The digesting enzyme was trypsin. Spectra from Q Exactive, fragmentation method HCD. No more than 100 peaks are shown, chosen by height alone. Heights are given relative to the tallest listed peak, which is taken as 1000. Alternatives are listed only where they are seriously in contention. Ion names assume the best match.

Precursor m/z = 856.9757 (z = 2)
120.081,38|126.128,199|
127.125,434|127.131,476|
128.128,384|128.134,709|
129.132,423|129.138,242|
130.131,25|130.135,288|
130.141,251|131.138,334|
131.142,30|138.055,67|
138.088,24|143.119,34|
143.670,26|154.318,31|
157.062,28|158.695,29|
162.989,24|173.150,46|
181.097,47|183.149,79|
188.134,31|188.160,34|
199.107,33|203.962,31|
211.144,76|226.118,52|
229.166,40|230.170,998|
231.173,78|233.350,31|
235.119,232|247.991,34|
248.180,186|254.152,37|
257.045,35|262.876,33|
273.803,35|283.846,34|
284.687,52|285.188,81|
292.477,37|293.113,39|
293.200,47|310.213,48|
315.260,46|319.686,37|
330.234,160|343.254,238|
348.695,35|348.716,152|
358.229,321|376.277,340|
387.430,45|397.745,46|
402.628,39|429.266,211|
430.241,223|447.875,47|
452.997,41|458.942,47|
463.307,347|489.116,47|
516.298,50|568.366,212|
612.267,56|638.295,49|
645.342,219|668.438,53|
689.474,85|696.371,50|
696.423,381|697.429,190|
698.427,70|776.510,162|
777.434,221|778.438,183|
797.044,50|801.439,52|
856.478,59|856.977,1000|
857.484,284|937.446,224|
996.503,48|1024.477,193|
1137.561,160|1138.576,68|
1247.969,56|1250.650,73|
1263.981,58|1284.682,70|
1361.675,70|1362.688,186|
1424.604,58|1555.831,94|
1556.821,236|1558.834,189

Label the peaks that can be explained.
y1 376.277, y2 463.307, y4 689.474, y5 776.510, y9 1284.682, b1 358.229, b2 429.266, b3 516.298, b4 645.342, b6 937.446, b7 1024.477, b8 1137.561, b9 1250.650, a1 330.234, p 2+ 856.977, whole tag 230.170, reporter ion 126.128, reporter ion 127.125, reporter ion 127.131, reporter ion 128.128, reporter ion 128.134, reporter ion 129.132, reporter ion 129.138, reporter ion 130.131, reporter ion 130.135, reporter ion 130.141, reporter ion 131.138, reporter ion 131.142, whole tag 13C 231.173, p 2+ 13C 857.484

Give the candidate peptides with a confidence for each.
  (+229.16)-QASEYESLISK(+229.16), 99%
Probable co-eluting peptide: (+229.16)-LPQQPLVAEPTAEGEPHLPTGR (3+, m/z 856.13): y4 430.241, b3 568.366, b4 696.423, y7 777.434, y13 1361.675